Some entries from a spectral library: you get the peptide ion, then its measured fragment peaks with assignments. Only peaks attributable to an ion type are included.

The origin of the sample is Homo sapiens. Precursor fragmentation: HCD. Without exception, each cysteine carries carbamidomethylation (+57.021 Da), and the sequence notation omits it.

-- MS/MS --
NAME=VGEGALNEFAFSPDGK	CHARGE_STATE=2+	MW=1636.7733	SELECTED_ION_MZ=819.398
|mz|RelativeIntensity|label|
|:---|:---|:---|
|120.081|13|imm F|
|129.102|14|a2|
|157.096|19|b2|
|187.070|12|GE internal|
|204.134|38|y2|
|213.086|7|PD internal|
|244.093|29|NE internal|
|258.106|6|EGA internal|
|286.139|12|b3|
|315.129|22|GEGA internal|
|319.161|12|y3|
|371.192|52|EGAL internal|
|386.204|21|a5|
|398.202|18|y4-H2O|
|414.196|15|b5|
|416.213|100|y4|
|428.212|18|ALNE internal|
|485.232|13|y5-H2O|
|503.245|89|y5|
|509.270|7|b6-H2O|
|650.312|42|y6|
|721.351|47|y7|
|810.394|6|parent-H2O++|
|868.421|58|y8|
|997.459|30|y9|
|1111.505|97|y10|
|1224.587|58|y11|
|1295.616|12|y12|
|1352.646|25|y13|
Est. probability: 90%

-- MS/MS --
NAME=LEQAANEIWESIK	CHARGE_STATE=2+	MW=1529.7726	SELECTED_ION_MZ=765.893
|mz|RelativeIntensity|label|
|:---|:---|:---|
|129.102|50|y1-H2O|
|130.086|21|y1-NH3|
|147.113|48|y1|
|159.091|27|imm W|
|172.108|19|QA-CO internal|
|173.128|18|SI-CO internal|
|183.113|8|SI-H2O internal|
|186.087|9|AN internal|
|200.102|18|QA internal|
|201.122|29|SI internal|
|215.139|100|a2|
|240.097|33|EQ-H2O internal|
|243.133|65|b2|
|244.092|36|NE internal|
|258.108|22|EQ internal|
|260.195|16|y2|
|311.134|15|EQA-H2O internal|
|315.130|15|ANE internal|
|329.145|7|EQA internal|
|347.229|41|y3|
|357.177|9|NEI internal|
|371.192|46|b3|
|403.157|13|WES internal|
|442.230|14|b4|
|458.259|8|y4-H2O|
|476.271|34|y4|
|635.824|30|y11-H2O++|
|662.349|69|y5|
|775.432|25|y6|
|904.467|9|y7|
|1018.523|29|y8|
|1089.556|44|y9|
|1160.597|31|y10|
|1271.623|9|y11-NH3|
Est. probability: 99%

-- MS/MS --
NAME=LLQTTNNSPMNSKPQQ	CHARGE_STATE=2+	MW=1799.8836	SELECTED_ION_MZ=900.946
|mz|RelativeIntensity|label|
|:---|:---|:---|
|101.071|45|imm Q|
|147.076|7|y1|
|185.092|9|SP internal|
|198.123|8|PQ-CO internal|
|199.180|35|a2|
|212.102|16|QT-H2O internal|
|226.117|47|PQ internal|
|227.174|22|b2|
|230.113|16|QT internal|
|242.149|13|LQ internal|
|257.123|7|y2-H2O|
|258.107|7|y2-NH3|
|275.134|8|y2|
|330.176|7|NSK internal|
|343.142|11|PMN internal|
|355.161|14|y3-NH3|
|355.232|29|b3|
|372.186|100|y3|
|430.174|14|NSPM internal|
|456.279|11|b4|
|500.283|21|y4|
|539.318|10|b5-H2O|
|558.267|54|PMNSK internal|
|587.312|18|y5|
|701.353|18|y6|
|768.385|8|b7-NH3|
|778.856|8|y14-H2O++|
|779.354|11|y14-NH3++|
|855.420|8|b8-NH3|
|872.438|9|b8|
|912.421|9|y8-NH3|
|929.446|72|y8|
|1016.477|32|y9|
|1113.486|6|y10-NH3|
|1130.529|14|y10|
|1227.541|8|y11-NH3|
|1244.561|21|y11|
|1345.609|17|y12|
|1429.640|9|y13-NH3|
|1446.656|24|y13|
Est. probability: 99%

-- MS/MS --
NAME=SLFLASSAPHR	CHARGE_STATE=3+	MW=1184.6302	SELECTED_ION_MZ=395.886
|mz|RelativeIntensity|label|
|:---|:---|:---|
|120.082|62|imm F|
|131.083|4|AS-CO internal|
|157.135|9|LA-CO internal|
|159.078|4|AS internal|
|173.130|100|a2|
|175.121|14|y1|
|185.131|6|LA internal|
|201.126|21|b2|
|205.121|6|y3++|
|233.167|53|LF-CO internal|
|235.122|5|PH internal|
|240.640|1|y4++|
|261.163|23|LF internal|
|275.152|1|y5-H2O++|
|284.157|2|y5++|
|312.181|5|y2|
|318.667|3|y6-H2O++|
|327.672|6|y6++|
|332.200|3|FLA internal|
|348.194|6|b3|
|354.186|1|y7-H2O++|
|363.192|4|y7++|
|392.209|8|y3-NH3|
|409.235|33|y3|
|480.273|13|y4|
|567.306|26|y5|
|636.329|1|y6-H2O|
|654.339|47|y6|
|707.369|5|y7-H2O|
|708.351|4|y7-NH3|
|725.376|78|y7|
|838.468|5|y8|
Est. probability: 99%